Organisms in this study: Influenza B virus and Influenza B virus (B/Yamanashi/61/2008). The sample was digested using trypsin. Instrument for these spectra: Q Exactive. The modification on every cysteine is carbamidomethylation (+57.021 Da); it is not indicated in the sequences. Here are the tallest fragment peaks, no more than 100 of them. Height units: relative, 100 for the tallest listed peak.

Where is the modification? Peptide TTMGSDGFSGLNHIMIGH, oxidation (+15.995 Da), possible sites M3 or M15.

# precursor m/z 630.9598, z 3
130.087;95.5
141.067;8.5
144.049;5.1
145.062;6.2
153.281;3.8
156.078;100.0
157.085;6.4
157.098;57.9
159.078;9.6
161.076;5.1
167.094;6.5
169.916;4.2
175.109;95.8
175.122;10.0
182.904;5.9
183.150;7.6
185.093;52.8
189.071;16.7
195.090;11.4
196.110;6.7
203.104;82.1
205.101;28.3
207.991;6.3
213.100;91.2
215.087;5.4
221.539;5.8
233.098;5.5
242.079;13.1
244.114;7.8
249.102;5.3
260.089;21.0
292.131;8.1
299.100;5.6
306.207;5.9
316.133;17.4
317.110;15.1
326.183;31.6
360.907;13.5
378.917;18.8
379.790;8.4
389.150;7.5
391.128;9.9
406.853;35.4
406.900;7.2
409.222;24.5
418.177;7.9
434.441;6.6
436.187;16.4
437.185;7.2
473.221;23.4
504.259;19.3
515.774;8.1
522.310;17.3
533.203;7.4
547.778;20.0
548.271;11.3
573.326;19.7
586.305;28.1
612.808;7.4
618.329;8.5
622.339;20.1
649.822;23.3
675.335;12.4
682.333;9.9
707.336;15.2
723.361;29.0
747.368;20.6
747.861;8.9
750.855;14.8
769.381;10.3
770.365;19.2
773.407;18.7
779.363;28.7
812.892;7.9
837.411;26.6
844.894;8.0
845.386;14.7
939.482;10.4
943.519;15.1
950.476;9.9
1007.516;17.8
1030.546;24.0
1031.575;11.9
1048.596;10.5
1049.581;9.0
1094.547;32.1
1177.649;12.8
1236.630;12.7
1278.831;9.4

M15 is the modified position, so the peptide reads TTMGSDGFSGLNHIM[+15.9949]IGH. Ion(s) y6 at 723.361, y15++ at 779.363 and y10 at 1094.547: match for M15, no match for M3.

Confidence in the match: 99%
Interpreted peaks: 156.078 -> y1; 213.100 -> y2; 326.183 -> y3; 473.221 -> y4; 586.305 -> y5; 723.361 -> y6; 837.411 -> y7; 1007.516 -> y9; 504.259 -> y9++; 1094.547 -> y10; 547.778 -> y10++; 649.822 -> y12++; 707.336 -> y13++; 750.855 -> y14++; 779.363 -> y15++; 844.894 -> y16++; 203.104 -> b2; 195.090 -> y2-H2O; 409.222 -> y4-CH4SO; 522.310 -> y5-CH4SO; 773.407 -> y7-CH4SO; 943.519 -> y9-CH4SO; 1030.546 -> y10-CH4SO; 675.335 -> y13-CH4SO++; 747.368 -> y15-CH4SO++; 770.365 -> y15-H2O++; 185.093 -> b2-H2O; 316.133 -> b3-H2O; 175.109 -> a2; 145.062 -> int GS; 161.076 -> int MG-CO; 189.071 -> int MG; 205.101 -> int TM-CO; 215.087 -> int TM-H2O; 233.098 -> int TM; 242.079 -> int GSD-H2O; 260.089 -> int GSD; 292.131 -> int GFS; 317.110 -> int GSDG; 391.128 -> int MGSD